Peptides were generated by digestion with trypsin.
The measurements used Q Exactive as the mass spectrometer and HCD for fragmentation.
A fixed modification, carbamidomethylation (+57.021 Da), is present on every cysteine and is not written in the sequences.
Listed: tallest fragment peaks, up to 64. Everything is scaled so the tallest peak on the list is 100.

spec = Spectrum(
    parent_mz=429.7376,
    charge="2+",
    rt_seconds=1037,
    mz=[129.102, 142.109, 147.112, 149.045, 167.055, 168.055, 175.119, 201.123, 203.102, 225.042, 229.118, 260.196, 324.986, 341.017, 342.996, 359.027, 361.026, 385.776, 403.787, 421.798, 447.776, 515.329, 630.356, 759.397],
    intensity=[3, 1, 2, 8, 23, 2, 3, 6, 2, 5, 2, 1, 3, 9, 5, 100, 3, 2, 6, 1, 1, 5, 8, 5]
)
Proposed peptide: VEDLQVR
Match probability: 90%
Close rivals: none
Elemental formula: C36H63N11O13 | Calculated monoisotopic mass: 857.4607 Da | Precursor error: -0.0 ppm | Share of listed intensity explained: 14% | Backbone bonds with an ion: 4 of 6 | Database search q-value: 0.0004 | Precursor neutral mass: 857.461 Da | Order not fixed by the main ion series: L4-V6
Annotated peaks: 175.119: y1; 515.329: y4; 630.356: y5; 759.397: y6; 229.118: b2; 201.123: a2